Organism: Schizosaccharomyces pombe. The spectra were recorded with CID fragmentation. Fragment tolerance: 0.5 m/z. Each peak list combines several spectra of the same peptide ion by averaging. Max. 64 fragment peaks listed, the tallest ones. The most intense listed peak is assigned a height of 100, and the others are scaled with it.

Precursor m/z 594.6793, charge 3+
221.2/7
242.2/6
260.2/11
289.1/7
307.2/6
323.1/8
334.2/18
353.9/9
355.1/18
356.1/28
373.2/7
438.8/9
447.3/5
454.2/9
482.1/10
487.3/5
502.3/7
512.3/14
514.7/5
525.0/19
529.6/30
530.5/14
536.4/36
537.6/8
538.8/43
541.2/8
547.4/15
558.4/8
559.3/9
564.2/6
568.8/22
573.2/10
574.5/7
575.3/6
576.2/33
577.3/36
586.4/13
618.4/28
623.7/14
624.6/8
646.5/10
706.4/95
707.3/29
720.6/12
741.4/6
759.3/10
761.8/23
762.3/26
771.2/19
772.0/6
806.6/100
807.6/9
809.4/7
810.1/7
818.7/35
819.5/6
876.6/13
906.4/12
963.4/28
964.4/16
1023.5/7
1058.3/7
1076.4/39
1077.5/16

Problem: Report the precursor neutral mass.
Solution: M = (m/z − 1.00728) × 3 = 1781.016 Da.

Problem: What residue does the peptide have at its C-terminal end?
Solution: Lysine, written K.

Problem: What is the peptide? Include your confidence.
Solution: AVATGFVLM[Oxidation]GLIGYIIK, 0.99

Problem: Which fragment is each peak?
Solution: {"y2": 260.2, "y6(2+)": 353.9, "y3": 373.2, "y8(2+)": 438.8, "b9(2+)": 454.2, "b10(2+)": 482.1, "y9(2+)": 512.3, "b11-H2O(2+)": 529.6, "y4": 536.4, "y4 iso1": 537.6, "b11(2+)": 538.8, "b6": 547.4, "y10(2+)": 568.8, "b12-H2O(2+)": 586.4, "y11(2+) or a7": 618.4, "b13(2+)": 623.7, "b7": 646.5, "y6": 706.4, "y6 iso1": 707.3, "y13(2+)": 720.6, "b8-H2O": 741.4, "b8": 759.3, "b15(2+) or y14-H2O(2+)": 761.8, "y14(2+)": 771.2, "y15(2+)": 806.6, "b16-H2O(2+)": 809.4, "b16(2+)": 818.7, "y8": 876.6, "b9": 906.4, "b10": 963.4, "b10 iso1": 964.4, "y9": 1023.5, "b11": 1076.4, "b11 iso1": 1077.5}

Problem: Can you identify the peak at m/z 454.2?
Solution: Peak m/z 454.2 -> b9(2+): the first 9 residues (AVATGFVLM), charge 2+.

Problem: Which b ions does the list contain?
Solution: b6, b7, b8, b9, b10, b11, b13 and b16.

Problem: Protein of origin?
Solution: Probable protein transport protein Sec61 subunit gamma (sss1, Q09827), residues 40 to 56.